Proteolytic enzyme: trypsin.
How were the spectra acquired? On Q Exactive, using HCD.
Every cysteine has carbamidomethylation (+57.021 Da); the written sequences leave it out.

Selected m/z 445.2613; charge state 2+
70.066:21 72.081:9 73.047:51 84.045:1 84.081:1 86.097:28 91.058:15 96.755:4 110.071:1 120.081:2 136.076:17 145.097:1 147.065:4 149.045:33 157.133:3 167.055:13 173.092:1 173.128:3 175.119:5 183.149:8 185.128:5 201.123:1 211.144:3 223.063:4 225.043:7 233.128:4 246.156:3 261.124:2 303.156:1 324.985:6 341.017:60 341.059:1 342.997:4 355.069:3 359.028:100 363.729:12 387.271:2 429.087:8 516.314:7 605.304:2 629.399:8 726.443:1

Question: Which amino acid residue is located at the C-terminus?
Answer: The residue is arginine (R).

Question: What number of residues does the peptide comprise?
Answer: It has 7 residues.

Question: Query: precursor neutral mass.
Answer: Neutral mass: 888.508 Da; formula: (m/z − 1.00728) × 2.

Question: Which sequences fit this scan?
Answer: YPIELVR [very high, 99%]

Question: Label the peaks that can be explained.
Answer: 70.066 Imm-P, 72.081 Imm-V, 84.045 Imm-E-H2O, 86.097 Imm-L/I, 136.076 Imm-Y, 175.119 y1, 233.128 a2, 261.124 b2, 363.729 y6++, 387.271 y3, 516.314 y4, 629.399 y5